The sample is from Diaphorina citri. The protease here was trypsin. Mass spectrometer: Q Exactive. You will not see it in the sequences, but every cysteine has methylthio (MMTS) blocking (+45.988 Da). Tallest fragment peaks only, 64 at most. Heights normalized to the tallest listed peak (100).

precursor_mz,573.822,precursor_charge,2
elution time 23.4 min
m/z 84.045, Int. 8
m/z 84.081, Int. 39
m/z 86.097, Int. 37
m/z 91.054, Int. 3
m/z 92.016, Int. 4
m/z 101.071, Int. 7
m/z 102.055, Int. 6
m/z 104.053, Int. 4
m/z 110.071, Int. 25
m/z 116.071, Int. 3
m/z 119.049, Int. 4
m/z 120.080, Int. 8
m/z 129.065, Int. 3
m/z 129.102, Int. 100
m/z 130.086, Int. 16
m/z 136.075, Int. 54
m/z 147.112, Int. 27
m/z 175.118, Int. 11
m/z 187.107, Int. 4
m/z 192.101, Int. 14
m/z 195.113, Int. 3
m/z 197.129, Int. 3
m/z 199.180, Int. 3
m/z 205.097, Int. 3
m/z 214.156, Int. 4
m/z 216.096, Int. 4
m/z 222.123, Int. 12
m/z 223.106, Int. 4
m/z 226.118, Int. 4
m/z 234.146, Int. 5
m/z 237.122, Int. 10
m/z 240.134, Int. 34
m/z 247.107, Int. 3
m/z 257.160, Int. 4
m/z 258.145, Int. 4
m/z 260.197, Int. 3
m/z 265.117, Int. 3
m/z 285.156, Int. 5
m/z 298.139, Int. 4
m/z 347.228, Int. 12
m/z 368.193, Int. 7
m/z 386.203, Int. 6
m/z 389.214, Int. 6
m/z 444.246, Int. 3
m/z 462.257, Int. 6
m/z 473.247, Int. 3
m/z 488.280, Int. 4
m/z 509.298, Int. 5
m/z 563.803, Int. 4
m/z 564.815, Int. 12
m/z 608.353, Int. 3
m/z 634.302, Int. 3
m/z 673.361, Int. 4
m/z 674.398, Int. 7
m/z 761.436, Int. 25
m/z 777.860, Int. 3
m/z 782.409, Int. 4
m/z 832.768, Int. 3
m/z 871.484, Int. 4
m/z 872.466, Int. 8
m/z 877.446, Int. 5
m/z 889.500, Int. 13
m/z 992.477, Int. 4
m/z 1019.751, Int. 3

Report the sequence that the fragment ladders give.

Precursor at m/z 573.822 and 2+, hence neutral mass 1145.629 Da.

From a start of water plus a proton (19.018), the y ions read from the C-terminal end:
y1 147.112: +128.094 = K
y2 260.197: +113.085 = L/I
y3 347.228: +87.031 = S
y4 462.257: +115.029 = D
y6 674.398: +212.141 = a gap that could be L/I + V
y7 761.436: +87.038 = S
y8 889.500: +128.064 = Q
How far from the last y ion to MH+? 257.14 = a gap that could be E + K, or R + T

b series, reading in from the N-terminus, initial value a proton (1.007):
b2 258.145: +257.138 = a gap that could be E + K, or R + T
b3 386.203: +128.058 = Q

What the steps support is (257.138 Da)QS(212.141 Da)DSLK; they leave the rest open. Any L could be I.

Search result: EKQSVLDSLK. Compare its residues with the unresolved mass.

EK weighs 257.138, for the gap of 257.138.
VL weighs 212.152, for the gap of 212.141.
Calculated mass 1145.629 Da; observed 1145.629 Da.

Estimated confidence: 99%
Interpreted peaks: 147.11 = y1 | 260.20 = y2 | 347.23 = y3 | 462.26 = y4 | 674.40 = y6 | 761.44 = y7 | 889.50 = y8 | 509.30 = y9++ | 258.15 = b2 | 386.20 = b3 | 129.10 = y1-H2O | 130.09 = y1-NH3 | 444.25 = y4-H2O | 871.48 = y8-H2O | 872.47 = y8-NH3 | 240.13 = b2-H2O | 368.19 = b3-H2O | 782.41 = b7-H2O | 102.06 = a1 | 564.82 = precursor-H2O++ | 84.05 = immonium E-H2O | 84.08 = immonium K-NH3 | 86.10 = immonium L/I | 101.07 = immonium Q